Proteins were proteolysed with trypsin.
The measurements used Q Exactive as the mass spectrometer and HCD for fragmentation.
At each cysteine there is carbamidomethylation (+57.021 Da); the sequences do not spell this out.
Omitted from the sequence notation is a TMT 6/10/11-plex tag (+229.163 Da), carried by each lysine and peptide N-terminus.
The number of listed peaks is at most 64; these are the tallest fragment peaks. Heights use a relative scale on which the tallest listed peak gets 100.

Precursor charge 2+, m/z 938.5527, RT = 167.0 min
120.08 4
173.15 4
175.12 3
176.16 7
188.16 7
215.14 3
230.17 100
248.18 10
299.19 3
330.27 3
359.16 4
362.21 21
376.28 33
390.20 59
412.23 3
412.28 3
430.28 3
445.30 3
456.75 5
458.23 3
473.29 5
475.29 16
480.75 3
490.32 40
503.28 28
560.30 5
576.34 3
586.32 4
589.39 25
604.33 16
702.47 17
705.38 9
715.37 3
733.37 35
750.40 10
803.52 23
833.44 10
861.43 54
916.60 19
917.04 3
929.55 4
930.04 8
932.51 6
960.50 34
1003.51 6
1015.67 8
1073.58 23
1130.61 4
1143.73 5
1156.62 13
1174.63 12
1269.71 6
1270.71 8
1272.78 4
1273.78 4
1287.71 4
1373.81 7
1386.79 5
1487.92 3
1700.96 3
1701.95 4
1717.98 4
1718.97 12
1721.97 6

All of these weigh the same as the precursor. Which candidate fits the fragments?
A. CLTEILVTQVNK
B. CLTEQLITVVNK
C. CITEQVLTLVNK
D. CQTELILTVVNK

C, sequence CITEQVLTLVNK.

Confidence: near certain
Labelled peaks: {"376.28": "y1 +K", "490.32": "y2 +N", "589.39": "y3 +V", "702.47": "y4 +L", "803.52": "y5 +T", "916.60": "y6 +L", "1015.67": "y7 +V", "1143.73": "y8 +Q", "1272.78": "y9 +E", "1373.81": "y10 +T", "390.20": "b1 +C", "503.28": "b2 +I", "604.33": "b3 +T", "733.37": "b4 +E", "861.43": "b5 +Q", "960.50": "b6 +V", "1073.58": "b7 +L", "1174.63": "b8 +T", "1287.71": "b9 +L", "1386.79": "b10 +V", "473.29": "y2-NH3", "586.32": "b3-H2O", "715.37": "b4-H2O", "1156.62": "b8-H2O", "1269.71": "b9-H2O", "362.21": "a1", "475.29": "a2", "576.34": "a3", "705.38": "a4", "833.44": "a5", "932.51": "a6", "929.55": "prec-H2O++", "930.04": "prec-NH3++", "215.14": "internal-IT", "359.16": "internal-TEQ", "458.23": "internal-TEQV", "230.17": "whole tag", "1270.71": "b9-H2O M+1", "1273.78": "y9 M+1"}